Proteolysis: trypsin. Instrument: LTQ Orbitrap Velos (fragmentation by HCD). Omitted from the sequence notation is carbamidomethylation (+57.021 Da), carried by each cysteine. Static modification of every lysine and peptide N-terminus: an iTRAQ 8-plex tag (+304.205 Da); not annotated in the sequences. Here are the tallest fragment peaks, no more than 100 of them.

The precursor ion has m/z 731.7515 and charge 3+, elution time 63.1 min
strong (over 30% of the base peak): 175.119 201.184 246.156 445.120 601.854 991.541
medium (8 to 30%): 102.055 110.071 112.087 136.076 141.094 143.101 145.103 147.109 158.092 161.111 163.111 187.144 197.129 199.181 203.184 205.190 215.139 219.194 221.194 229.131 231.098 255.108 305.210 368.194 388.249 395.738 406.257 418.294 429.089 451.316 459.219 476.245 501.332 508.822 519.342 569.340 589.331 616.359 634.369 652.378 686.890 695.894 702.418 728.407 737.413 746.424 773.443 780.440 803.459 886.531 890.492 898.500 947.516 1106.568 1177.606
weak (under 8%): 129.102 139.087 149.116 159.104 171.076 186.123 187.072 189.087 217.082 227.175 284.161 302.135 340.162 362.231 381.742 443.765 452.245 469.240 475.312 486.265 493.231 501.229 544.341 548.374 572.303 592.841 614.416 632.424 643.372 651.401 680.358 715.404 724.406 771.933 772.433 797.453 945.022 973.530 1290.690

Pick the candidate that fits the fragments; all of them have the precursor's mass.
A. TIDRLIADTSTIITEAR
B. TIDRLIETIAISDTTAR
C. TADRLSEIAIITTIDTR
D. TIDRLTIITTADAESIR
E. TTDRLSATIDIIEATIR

Answer: A (TIDRLIADTSTIITEAR). Count the b and y ions that match: 22 for A, 12 for B, 2 for C, 8 for D and 5 for E.

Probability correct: 99%
Peak labels: [(102.055, "immonium E"), (112.087, "immonium R-17"), (158.092, "y1-17"), (171.076, "internal-TS-18"), (175.119, "y1"), (187.072, "internal-AD"), (187.144, "internal-TI-28"), (189.087, "internal-TS"), (197.129, "internal-TI-18"), (199.181, "internal-LI-28"), (215.139, "internal-TI"), (217.082, "internal-DT"), (227.175, "internal-LI"), (229.131, "y2-17"), (231.098, "internal-TE"), (246.156, "y2"), (302.135, "internal-TEA"), (305.210, "tag ion"), (395.738, "b4(2+)"), (406.257, "b1"), (443.765, "b5-17(2+)"), (459.219, "y4-17"), (476.245, "y4"), (501.332, "b2-18"), (508.822, "b6(2+)"), (519.342, "b2"), (544.341, "b7(2+)"), (572.303, "y5-17"), (589.331, "y5"), (601.854, "b8(2+)"), (616.359, "b3-18"), (634.369, "b3"), (643.372, "b9-18(2+)"), (652.378, "b9(2+)"), (686.890, "b10-18(2+)"), (695.894, "b10(2+)"), (702.418, "y6"), (737.413, "b11-18(2+)"), (746.424, "b11(2+)"), (771.933, "y14-17(2+)"), (772.433, "y14-17(2+) isotope"), (773.443, "b4-17"), (780.440, "y14(2+)"), (803.459, "y7"), (886.531, "b5-17"), (890.492, "y8"), (973.530, "y9-18"), (991.541, "y9"), (1106.568, "y10"), (1177.606, "y11"), (1290.690, "y12")]